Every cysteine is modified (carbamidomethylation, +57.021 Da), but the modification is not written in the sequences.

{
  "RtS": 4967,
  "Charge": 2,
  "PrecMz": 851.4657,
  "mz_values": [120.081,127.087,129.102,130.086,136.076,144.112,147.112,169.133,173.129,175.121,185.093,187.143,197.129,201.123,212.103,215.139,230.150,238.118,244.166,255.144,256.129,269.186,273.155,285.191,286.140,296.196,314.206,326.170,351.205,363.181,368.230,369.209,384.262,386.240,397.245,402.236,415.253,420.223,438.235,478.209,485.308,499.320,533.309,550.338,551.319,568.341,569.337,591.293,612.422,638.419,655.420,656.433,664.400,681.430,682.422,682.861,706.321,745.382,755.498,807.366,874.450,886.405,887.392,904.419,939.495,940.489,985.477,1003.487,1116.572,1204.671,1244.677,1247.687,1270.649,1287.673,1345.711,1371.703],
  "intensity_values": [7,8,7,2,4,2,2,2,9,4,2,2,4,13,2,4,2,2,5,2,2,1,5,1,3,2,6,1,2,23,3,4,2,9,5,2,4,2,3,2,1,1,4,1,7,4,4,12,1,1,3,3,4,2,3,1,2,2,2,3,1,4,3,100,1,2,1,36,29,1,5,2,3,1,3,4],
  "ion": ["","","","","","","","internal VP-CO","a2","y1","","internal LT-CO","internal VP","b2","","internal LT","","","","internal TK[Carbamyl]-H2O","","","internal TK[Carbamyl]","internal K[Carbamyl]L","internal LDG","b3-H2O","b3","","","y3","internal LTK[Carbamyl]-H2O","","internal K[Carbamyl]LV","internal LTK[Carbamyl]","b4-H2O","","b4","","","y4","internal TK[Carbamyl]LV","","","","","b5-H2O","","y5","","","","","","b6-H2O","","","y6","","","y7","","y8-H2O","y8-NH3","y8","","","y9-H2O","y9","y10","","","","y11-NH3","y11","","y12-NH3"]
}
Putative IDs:
1. SLLTK[Carbamyl]LVPTDLDGMR, fairly high, 90%
Calculated monoisotopic mass: 1700.9131 Da; Error: +2.2 ppm; Intensity explained: 73%; Bonds covered: 12 of 14; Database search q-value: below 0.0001; Measured neutral mass: 1700.917 Da; Order not shown by the fragments: S1-L2, G13-M14

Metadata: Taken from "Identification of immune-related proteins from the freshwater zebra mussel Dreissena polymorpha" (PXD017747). Derived from Dreissena polymorpha. The digesting enzyme was trypsin. MS/MS acquired on Q Exactive HF.